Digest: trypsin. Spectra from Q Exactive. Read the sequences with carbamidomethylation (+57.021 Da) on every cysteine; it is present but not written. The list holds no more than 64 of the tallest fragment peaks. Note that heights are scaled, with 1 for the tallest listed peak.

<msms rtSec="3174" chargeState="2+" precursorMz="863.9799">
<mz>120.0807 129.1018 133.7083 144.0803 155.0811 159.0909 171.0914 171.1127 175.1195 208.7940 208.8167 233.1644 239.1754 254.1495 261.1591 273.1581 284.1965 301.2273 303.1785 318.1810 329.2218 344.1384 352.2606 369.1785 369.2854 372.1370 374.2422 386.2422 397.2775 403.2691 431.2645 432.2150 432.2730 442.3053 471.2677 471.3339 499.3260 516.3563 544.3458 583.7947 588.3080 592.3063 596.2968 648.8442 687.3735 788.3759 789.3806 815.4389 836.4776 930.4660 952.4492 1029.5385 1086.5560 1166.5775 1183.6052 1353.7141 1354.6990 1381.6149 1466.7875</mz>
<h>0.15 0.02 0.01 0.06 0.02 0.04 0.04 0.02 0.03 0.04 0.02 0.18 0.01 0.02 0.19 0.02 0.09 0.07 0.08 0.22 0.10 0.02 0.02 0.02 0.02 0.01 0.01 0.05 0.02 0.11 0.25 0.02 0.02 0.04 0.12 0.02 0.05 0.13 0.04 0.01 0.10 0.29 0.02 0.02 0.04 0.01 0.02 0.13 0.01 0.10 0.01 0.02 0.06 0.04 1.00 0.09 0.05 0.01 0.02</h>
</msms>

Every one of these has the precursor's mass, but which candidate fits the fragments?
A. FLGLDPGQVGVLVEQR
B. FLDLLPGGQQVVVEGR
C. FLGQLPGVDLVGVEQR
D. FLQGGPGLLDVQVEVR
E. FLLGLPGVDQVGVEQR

Option E. Matches (b and y ions) = 8 for A, 3 for B, 8 for C, 3 for D and 18 for E.

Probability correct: 99%
Interpreted peaks:
imm(F)	120.0807
internal-PG	155.0811
internal-LG	171.1127
y1	175.1195
a2	233.1644
internal-PGV	254.1495
b2	261.1591
internal-LLG	284.1965
y2	303.1785
internal-PGVD	369.1785
b3	374.2422
internal-LLGL	397.2775
a4	403.2691
b4	431.2645
y3	432.2150
a5	516.3563
b5	544.3458
y11-NH3(2+)	583.7947
y5	588.3080
y11(2+)	592.3063
y12(2+)	648.8442
y6	687.3735
y7	815.4389
y8	930.4660
y9	1029.5385
y10	1086.5560
y11-NH3	1166.5775
y11	1183.6052
y13	1353.7141
y14	1466.7875